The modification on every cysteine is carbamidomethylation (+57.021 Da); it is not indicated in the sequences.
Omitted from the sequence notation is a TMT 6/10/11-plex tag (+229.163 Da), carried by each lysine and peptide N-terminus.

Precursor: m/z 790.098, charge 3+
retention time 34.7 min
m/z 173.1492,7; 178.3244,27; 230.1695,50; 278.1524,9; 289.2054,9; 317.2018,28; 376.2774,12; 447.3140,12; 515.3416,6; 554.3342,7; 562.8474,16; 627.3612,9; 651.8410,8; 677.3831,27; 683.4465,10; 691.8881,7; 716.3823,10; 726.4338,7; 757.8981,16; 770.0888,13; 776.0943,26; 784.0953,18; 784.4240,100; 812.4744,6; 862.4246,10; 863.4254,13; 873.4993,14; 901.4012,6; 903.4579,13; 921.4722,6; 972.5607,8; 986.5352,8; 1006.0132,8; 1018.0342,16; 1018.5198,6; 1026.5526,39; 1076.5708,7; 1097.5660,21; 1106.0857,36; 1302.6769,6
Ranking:
1) SPLAQMEEERREHVAK - near certain, 99%
Molecular formula: C95[13C]8H172N28[15N]2O31S | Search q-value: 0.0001 | Source protein: Septin-7 (SEPTIN7, Q16181) | Residues: 334-349 | Stretches of unproven order: P2-L3, A4-Q5, M6-E7, H13-V14
Peak annotations:
  230.1695 cleaved tag
  289.2054 a1
  317.2018 b1
  376.2774 y1
  447.3140 y2
  554.3342 y7-NH3^2
  562.8474 y7^2
  627.3612 y8^2
  683.4465 y4
  691.8881 y9^2
  726.4338 b5
  784.0953 precursor-H2O^3
  784.4240 precursor-NH3^3
  812.4744 y5
  903.4579 b13-NH3^2
  921.4722 y13^2
  986.5352 b7
  1018.0342 y15-NH3^2
  1026.5526 y15^2
  1097.5660 b8-H2O

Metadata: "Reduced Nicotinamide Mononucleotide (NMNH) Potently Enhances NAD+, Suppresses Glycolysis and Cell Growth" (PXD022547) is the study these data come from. The biological source of the sample is Homo sapiens. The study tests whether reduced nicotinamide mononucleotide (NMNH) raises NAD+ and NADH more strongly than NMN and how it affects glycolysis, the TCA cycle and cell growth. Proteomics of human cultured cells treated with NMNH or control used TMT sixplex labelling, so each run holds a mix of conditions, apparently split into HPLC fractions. Experimental condition: material: cultured cells. Proteins were cut into peptides with trypsin. How were the spectra acquired? On Orbitrap Fusion Lumos, using HCD.